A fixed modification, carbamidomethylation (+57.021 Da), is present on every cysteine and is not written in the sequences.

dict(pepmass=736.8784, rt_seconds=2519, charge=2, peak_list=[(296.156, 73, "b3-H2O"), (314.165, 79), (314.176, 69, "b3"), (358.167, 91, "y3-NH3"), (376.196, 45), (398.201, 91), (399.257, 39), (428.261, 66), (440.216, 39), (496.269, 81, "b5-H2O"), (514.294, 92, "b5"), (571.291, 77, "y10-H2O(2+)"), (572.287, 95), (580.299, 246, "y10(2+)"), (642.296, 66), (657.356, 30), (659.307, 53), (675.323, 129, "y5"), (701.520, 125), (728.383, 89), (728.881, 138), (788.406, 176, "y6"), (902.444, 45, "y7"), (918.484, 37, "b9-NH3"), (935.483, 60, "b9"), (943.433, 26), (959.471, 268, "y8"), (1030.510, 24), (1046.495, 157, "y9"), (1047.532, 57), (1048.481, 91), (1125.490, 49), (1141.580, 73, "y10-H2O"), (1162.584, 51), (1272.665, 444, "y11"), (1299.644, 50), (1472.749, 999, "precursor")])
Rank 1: EAILSGNLHYEAR [0.99]
Chemical formula: C64H101N19O21
Precursor error: +0.2 ppm
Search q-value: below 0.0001
Source protein: histidine kinase (SAMN05444388_102406, A0A1M5J6Y5)
Location: 627-639
Measured neutral mass: 1471.742 Da
Stretches of unproven order: E1-A2, Y10-R13

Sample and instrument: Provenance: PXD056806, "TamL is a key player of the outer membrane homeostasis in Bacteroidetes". The specimen is from Flavobacterium johnsoniae. Experimental condition: medium: CYE medium. Protease: trypsin. The instrument was timsTOF Pro.